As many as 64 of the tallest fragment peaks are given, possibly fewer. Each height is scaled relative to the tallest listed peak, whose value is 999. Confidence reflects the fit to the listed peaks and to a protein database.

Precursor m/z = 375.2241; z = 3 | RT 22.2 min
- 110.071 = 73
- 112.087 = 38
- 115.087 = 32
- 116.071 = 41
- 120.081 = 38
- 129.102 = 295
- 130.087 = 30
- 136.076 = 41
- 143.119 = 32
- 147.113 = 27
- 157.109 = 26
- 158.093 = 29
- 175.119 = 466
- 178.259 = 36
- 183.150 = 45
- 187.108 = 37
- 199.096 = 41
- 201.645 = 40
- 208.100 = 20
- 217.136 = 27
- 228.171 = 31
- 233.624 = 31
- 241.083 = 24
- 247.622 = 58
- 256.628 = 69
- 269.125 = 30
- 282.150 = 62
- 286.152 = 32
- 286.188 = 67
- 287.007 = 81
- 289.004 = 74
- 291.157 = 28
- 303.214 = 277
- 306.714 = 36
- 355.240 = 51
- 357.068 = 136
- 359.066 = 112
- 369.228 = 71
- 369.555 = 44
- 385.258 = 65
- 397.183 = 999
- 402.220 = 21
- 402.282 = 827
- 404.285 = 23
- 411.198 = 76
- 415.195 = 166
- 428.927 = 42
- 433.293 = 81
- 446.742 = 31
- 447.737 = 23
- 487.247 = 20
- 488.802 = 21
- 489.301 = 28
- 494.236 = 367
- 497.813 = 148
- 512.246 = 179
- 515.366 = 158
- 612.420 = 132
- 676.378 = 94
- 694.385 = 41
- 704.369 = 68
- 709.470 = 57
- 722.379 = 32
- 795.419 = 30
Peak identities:
175.119 → y1+ +R
303.214 → y2+ +K
402.282 → y3+ +V
201.645 → y3++
515.366 → y4+ +I
612.420 → y5+ +P
306.714 → y5++
709.470 → y6+ +P
355.240 → y6++
433.293 → y7++ +R
497.813 → y8++ +E
415.195 → b3+ +EER
208.100 → b3++
512.246 → b4+ +P
256.628 → b4++
722.379 → b6+ +PI
157.109 → y1-H2O+
158.093 → y1-NH3+
286.188 → y2-NH3+
385.258 → y3-NH3+
488.802 → y8-H2O++
489.301 → y8-NH3++
241.083 → b2-H2O+
397.183 → b3-H2O+
199.096 → b3-H2O++
494.236 → b4-H2O+
247.622 → b4-H2O++
704.369 → b6-H2O+
402.220 → b7-H2O++
694.385 → a6+
228.171 → VK internal
286.152 → ER internal
112.087 → immonium R-NH3
Call: EERPPIVKR (0.99)
Modifications: none; Molecular formula: C49H86N16O14; Calculated monoisotopic mass: 1122.6509 Da; Mass error: -0.4 ppm; Bond coverage: 8 of 8; From protein: Transforming growth factor-beta receptor-associated protein 1 (TGFBRAP1, Q8WUH2); Position in protein: 207-215; Species: Homo sapiens; Residues the ladder does not order: none

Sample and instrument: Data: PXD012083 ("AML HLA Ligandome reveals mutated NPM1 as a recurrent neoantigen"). Sampled organism(s): Homo sapiens. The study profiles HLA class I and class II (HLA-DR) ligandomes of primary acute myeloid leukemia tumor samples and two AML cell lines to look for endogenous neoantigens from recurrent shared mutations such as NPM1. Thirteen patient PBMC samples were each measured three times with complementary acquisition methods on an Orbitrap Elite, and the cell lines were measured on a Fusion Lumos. Recorded for this sample: clinical group: acute myeloid leukemia; extract: HLA-bound peptides (immunoprecipitation). No protease was added before measurement. Which fragmentation method? HCD.